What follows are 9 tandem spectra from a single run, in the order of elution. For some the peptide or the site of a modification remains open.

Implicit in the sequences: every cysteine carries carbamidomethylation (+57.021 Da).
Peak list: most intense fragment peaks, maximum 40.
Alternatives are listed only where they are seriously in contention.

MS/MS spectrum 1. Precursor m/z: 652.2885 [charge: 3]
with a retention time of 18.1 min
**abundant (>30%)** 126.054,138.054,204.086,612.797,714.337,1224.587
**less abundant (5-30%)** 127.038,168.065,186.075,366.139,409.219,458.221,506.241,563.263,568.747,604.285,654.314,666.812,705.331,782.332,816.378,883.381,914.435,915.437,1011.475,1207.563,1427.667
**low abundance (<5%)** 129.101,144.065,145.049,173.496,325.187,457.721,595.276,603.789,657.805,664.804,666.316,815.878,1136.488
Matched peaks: 138.054 (oxonium HexNAc fragment), 144.065 (oxonium HexNAc fragment), 168.065 (oxonium HexNAc-2H2O), 186.075 (oxonium HexNAc-H2O), 204.086 (oxonium HexNAc), 325.187 (b3-NH3), 366.139 (oxonium HexHexNAc), 409.219 (y3), 506.241 (y8++), 563.263 (y9++), 612.797 (Y0++), 714.337 (Y1++), 782.332 (y6), 815.878 (Y2++), 816.378 (b7), 883.381 (y7), 1011.475 (y8), 1224.587 (Y0), 1427.667 (Y1)
Peptide: VN(HexNAc2Hex2)KTEEDYAR (confidence 90%)
Elemental formula: C79H127N17O40 | Bonds covered: 5 of 9 | Taxon: Mus musculus | Precursor neutral mass: 1953.844 Da

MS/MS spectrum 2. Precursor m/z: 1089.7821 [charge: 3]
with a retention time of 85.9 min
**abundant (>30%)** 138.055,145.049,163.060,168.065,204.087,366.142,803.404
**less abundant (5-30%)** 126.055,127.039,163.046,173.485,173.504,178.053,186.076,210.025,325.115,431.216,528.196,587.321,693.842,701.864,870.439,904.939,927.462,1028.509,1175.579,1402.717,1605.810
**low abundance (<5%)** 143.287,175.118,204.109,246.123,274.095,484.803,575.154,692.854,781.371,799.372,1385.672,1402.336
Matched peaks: 138.055 (oxonium HexNAc fragment), 168.065 (oxonium HexNAc-2H2O), 175.118 (y1), 186.076 (oxonium HexNAc-H2O), 204.087 (oxonium HexNAc), 366.142 (oxonium HexHexNAc), 528.196 (oxonium Hex2HexNAc), 587.321 (y5), 701.864 (Y0++), 799.372 (b8-NH3), 803.404 (Y1++), 870.439 (y8), 904.939 (Y2++), 927.462 (y9), 1028.509 (y10), 1175.579 (y11), 1402.717 (Y0)
Peptide: LN(HexNAc2Hex9)FTGPGEPDSLR (confidence 90%)
Elemental formula: C131H211N19O76 | Bonds covered: 6 of 12 | Taxon: Mus musculus | Precursor neutral mass: 3266.324 Da

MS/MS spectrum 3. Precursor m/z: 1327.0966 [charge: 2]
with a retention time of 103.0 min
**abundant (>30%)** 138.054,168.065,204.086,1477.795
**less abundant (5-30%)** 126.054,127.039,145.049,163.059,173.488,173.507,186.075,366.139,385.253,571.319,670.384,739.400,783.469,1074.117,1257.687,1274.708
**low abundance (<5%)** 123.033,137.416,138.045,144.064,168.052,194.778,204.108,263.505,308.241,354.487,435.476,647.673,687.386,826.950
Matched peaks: 138.054 (oxonium HexNAc fragment), 144.064 (oxonium HexNAc fragment), 168.065 (oxonium HexNAc-2H2O), 186.075 (oxonium HexNAc-H2O), 204.086 (oxonium HexNAc), 366.139 (oxonium HexHexNAc), 385.253 (y3), 571.319 (y5), 670.384 (y6), 739.400 (Y1++), 783.469 (y7), 1274.708 (Y0), 1477.795 (Y1)
Peptide: LN(HexNAc2Hex6)YTLVGEPLR (confidence 90%)
Elemental formula: C110H181N17O57 | Bonds covered: 4 of 10 | Precursor neutral mass: 2652.179 Da

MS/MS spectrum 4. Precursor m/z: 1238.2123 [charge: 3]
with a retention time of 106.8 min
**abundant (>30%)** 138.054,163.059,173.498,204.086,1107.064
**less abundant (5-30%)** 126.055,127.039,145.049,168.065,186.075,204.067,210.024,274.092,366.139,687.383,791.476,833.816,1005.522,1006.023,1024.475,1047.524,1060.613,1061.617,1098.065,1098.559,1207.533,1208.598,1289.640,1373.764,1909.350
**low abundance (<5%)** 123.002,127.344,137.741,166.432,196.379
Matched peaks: none
Peptide: unidentified
Precursor neutral mass: 3711.615 Da

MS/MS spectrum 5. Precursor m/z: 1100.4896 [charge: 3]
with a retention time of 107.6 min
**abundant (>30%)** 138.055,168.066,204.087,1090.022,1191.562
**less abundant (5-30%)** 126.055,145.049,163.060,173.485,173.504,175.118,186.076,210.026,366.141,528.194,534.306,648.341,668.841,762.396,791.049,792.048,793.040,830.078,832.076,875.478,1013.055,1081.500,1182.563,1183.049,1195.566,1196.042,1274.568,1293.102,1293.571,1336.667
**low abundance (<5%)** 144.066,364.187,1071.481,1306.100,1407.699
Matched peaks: none
Peptide: no confident match
Precursor neutral mass: 3298.447 Da

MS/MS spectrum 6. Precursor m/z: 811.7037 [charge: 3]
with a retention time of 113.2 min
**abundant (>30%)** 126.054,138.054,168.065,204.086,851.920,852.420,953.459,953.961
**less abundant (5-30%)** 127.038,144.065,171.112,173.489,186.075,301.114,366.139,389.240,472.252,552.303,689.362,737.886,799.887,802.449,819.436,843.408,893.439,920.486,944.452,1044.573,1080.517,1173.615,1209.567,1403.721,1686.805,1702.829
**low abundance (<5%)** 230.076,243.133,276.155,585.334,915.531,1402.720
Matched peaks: 138.054 (oxonium HexNAc fragment), 144.065 (oxonium HexNAc fragment), 168.065 (oxonium HexNAc-2H2O), 186.075 (oxonium HexNAc-H2O), 204.086 (oxonium HexNAc), 230.076 (b2), 243.133 (int EI), 276.155 (y2), 301.114 (b3), 366.139 (oxonium HexHexNAc), 389.240 (y3), 552.303 (y4), 689.362 (y5), 802.449 (y6), 851.920 (Y0++), 852.420 (Y0++ 13C), 915.531 (y7), 953.459 (Y1++), 953.961 (Y1++ 13C), 1044.573 (y8), 1173.615 (y9), 1402.720 (y11), 1403.721 (y11 13C), 1702.829 (Y0)
Peptide: DN(HexNAc2Hex2)ATQEEILHYLEK (confidence 90%)
Elemental formula: C102H161N21O47 | Bonds covered: 10 of 13 | Taxon: Mus musculus | Precursor neutral mass: 2432.089 Da

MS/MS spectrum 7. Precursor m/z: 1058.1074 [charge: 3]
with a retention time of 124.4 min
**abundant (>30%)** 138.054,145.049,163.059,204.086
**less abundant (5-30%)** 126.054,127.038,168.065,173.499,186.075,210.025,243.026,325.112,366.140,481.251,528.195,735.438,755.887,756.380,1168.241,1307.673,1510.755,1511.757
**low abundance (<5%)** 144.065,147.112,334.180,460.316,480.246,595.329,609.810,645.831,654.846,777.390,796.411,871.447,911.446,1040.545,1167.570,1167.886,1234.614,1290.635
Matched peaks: 138.054 (oxonium HexNAc fragment), 144.065 (oxonium HexNAc fragment), 147.112 (y1), 168.065 (oxonium HexNAc-2H2O), 186.075 (oxonium HexNAc-H2O), 204.086 (oxonium HexNAc), 366.140 (oxonium HexHexNAc), 460.316 (y4), 528.195 (oxonium Hex2HexNAc), 609.810 (y10-H2O++), 735.438 (y6), 755.887 (Y1++), 1307.673 (Y0), 1510.755 (Y1), 1511.757 (Y1 13C)
Peptide: AN(HexNAc2Hex9)NSWFQSILK (confidence 90%)
Elemental formula: C130H206N18O72 | Bonds covered: 3 of 10 | Taxon: Mus musculus | Precursor neutral mass: 3171.300 Da

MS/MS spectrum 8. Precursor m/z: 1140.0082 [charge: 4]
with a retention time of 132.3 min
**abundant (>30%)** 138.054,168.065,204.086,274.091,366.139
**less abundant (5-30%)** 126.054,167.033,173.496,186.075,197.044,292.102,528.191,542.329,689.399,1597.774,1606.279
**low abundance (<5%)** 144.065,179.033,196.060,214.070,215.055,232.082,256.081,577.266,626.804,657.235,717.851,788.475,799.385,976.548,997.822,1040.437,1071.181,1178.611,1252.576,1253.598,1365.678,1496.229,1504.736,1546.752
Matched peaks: 138.054 (oxonium HexNAc fragment), 144.065 (oxonium HexNAc fragment), 168.065 (oxonium HexNAc-2H2O), 186.075 (oxonium HexNAc-H2O), 204.086 (oxonium HexNAc), 274.091 (oxonium NeuAc-H2O), 292.102 (oxonium NeuAc), 366.139 (oxonium HexHexNAc), 528.191 (oxonium Hex2HexNAc), 542.329 (y6), 577.266 (b10++), 626.804 (b11++), 657.235 (oxonium HexHexNAcNeuAc), 689.399 (y7), 717.851 (b13-H2O++), 788.475 (y8), 799.385 (b14-H2O++), 976.548 (y10), 1040.437 (b9), 1071.181 (Y1+++), 1178.611 (y12), 1252.576 (b11), 1365.678 (b12), 1504.736 (Y0++), 1597.774 (b14-H2O), 1606.279 (Y1++)
Peptide: EASHYSIHDIVLSYN(HexNAc3Hex4NeuAc1)TSDSTVFPGAVAK (confidence 90%)
Elemental formula: C193H298N38O88 | Bonds covered: 9 of 27 | Taxon: Mus musculus | Precursor neutral mass: 4556.004 Da

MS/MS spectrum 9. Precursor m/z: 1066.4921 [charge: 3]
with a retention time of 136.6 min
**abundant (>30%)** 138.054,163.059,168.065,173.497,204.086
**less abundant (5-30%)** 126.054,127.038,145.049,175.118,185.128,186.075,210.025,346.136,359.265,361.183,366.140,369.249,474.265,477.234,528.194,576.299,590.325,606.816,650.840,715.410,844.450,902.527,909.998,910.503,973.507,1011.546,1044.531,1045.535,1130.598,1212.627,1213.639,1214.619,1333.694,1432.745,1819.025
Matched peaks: 138.054 (oxonium HexNAc fragment), 168.065 (oxonium HexNAc-2H2O), 186.075 (oxonium HexNAc-H2O), 204.086 (oxonium HexNAc), 346.136 (b3-H2O), 359.265 (y3), 366.140 (oxonium HexHexNAc), 477.234 (b4), 528.194 (oxonium Hex2HexNAc), 590.325 (b5), 606.816 (y11-NH3++), 902.527 (y8), 909.998 (Y0++), 910.503 (Y0++ 13C), 1011.546 (Y1++), 1130.598 (y10), 1212.627 (y11-NH3), 1213.639 (y11-NH3 13C)
Peptide: FSELIVNN(HexNAc2Hex6)ATEELLVK (confidence 90%)
Elemental formula: C134H221N21O67 | Bonds covered: 5 of 15 | Taxon: Mus musculus | Precursor neutral mass: 3196.454 Da

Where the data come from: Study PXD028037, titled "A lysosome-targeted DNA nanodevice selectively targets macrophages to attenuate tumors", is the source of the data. The sample comes from Mus musculus. Cells lysed in 4% sodium deoxycholate, reduced with DTT, alkylated with iodoacetamide, trypsin digested overnight, SDC removed by TFA precipitation, desalted on Oasis HLB µElution plate; LC-MS/MS on Orbitrap Fusion Lumos. Proteins were cut into peptides with trypsin. Instrument: Orbitrap Fusion Lumos (fragmentation by HCD).